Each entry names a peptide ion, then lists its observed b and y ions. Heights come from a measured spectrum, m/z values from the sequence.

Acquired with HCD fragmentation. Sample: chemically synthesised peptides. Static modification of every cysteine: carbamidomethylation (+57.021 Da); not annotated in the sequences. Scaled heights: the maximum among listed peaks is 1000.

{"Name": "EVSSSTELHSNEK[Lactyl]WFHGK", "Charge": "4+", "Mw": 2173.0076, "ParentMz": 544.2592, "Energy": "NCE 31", "masses": [147.113, 204.134, 229.118, 244.634, 316.150, 337.674, 341.193, 403.182, 437.732, 447.883, 485.727, 488.262, 502.253, 528.592, 559.275, 562.274, 591.285, 602.791, 620.295, 671.320, 674.341, 727.862, 792.384, 842.908, 874.457, 886.424, 929.940, 973.456, 1003.500, 1014.458, 1117.542, 1204.575, 1341.633, 1500.681], "heights": [721, 271, 1000, 6, 14, 25, 333, 9, 79, 15, 15, 217, 122, 37, 28, 202, 237, 186, 52, 196, 311, 279, 313, 416, 115, 503, 134, 90, 41, 17, 45, 98, 42, 8], "label": ["y1", "y2", "b2", "y4(2+)", "b3", "y5(2+)", "y3", "b4", "y6(2+)", "y10(3+)", "b9(2+)", "y4", "y7(2+)", "y12(3+)", "y8(2+)", "y13(3+)", "y14(3+)", "y9(2+)", "y15(3+)", "y10(2+)", "y5", "y11(2+)", "y12(2+)", "y13(2+)", "y6", "y14(2+)", "y15(2+)", "y16(2+)", "y7", "b17(2+)", "y8", "y9", "y10", "b13"]}

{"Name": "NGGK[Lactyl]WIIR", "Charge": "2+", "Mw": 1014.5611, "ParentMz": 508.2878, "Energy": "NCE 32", "masses": [172.072, 175.119, 229.093, 288.203, 294.187, 394.245, 401.287, 422.756, 429.209, 451.266, 587.366, 615.289, 728.373, 787.482, 841.457, 844.504, 901.525], "heights": [354, 616, 140, 584, 21, 72, 477, 11, 113, 34, 1000, 71, 33, 205, 12, 328, 247], "label": ["b2", "y1", "b3", "y2", "y4(2+)", "y5(2+)", "y3", "y6(2+)", "b4", "y7(2+)", "y4", "b5", "b6", "y5", "b7", "y6", "y7"]}

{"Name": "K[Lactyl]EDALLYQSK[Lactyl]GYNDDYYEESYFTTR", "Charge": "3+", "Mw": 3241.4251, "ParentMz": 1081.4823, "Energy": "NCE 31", "masses": [175.119, 276.167, 315.161, 330.166, 377.214, 445.193, 452.214, 453.234, 516.230, 524.283, 598.267, 629.314, 687.346, 689.348, 742.398, 774.378, 903.421, 905.461, 1024.460, 1032.463, 1033.520, 1061.947, 1120.552, 1195.527, 1320.668, 1358.590, 1473.617, 1540.753, 1702.687, 1922.771], "heights": [1000, 117, 42, 264, 266, 153, 51, 49, 203, 479, 58, 332, 234, 18, 212, 452, 286, 351, 75, 344, 177, 160, 69, 502, 190, 149, 120, 50, 134, 37], "label": ["y1", "y2", "b5(2+)", "b2", "y3", "b3", "y7(2+)", "b7(2+)", "b4", "y4", "y9(2+)", "b5", "y5", "b11(2+)", "b6", "y6", "y7", "b7", "b16(2+)", "y8", "b8", "y16(2+)", "b9", "y9", "b10", "y10", "y11", "b12", "y13", "y15"]}

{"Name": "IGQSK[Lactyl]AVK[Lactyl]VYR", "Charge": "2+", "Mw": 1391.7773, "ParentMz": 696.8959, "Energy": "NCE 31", "masses": [171.113, 175.119, 299.171, 338.182, 386.203, 437.251, 504.298, 547.814, 586.320, 637.367, 736.435, 807.472, 1007.588, 1094.620, 1279.700], "heights": [318, 868, 410, 224, 261, 448, 39, 198, 77, 776, 436, 1000, 488, 668, 181], "label": ["b2", "y1", "b3", "y2", "b4", "y3", "y7(2+)", "y8(2+)", "b5", "y4", "y5", "y6", "y7", "y8", "y10"]}

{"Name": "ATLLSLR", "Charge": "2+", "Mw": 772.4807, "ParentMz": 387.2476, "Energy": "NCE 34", "masses": [173.092, 175.119, 288.203, 375.235, 488.319, 601.403, 702.451], "heights": [126, 1000, 55, 429, 662, 456, 58], "label": ["b2", "y1", "y2", "y3", "y4", "y5", "y6"]}

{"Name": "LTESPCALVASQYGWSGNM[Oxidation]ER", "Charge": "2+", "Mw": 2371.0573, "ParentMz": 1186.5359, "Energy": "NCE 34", "masses": [175.119, 215.139, 304.162, 622.261, 622.262, 709.293, 952.394, 1115.458, 1243.516, 1330.548, 1401.585, 1500.654], "heights": [802, 434, 241, 314, 314, 576, 723, 472, 201, 609, 1000, 387], "label": ["y1", "b2", "y2", "y5", "y10(2+)", "y6", "y8", "y9", "y10", "y11", "y12", "y13"]}

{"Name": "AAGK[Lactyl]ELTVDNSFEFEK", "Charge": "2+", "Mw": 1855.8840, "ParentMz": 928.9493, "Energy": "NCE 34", "masses": [143.081, 147.113, 200.103, 276.155, 400.219, 423.224, 529.262, 552.266, 642.346, 699.335, 786.367, 900.410, 1015.437, 1114.505, 1215.553, 1328.637, 1457.679], "heights": [373, 361, 57, 250, 407, 610, 176, 375, 145, 207, 287, 400, 726, 500, 1000, 588, 498], "label": ["b2", "y1", "b3", "y2", "b4", "y3", "b5", "y4", "b6", "y5", "y6", "y7", "y8", "y9", "y10", "y11", "y12"]}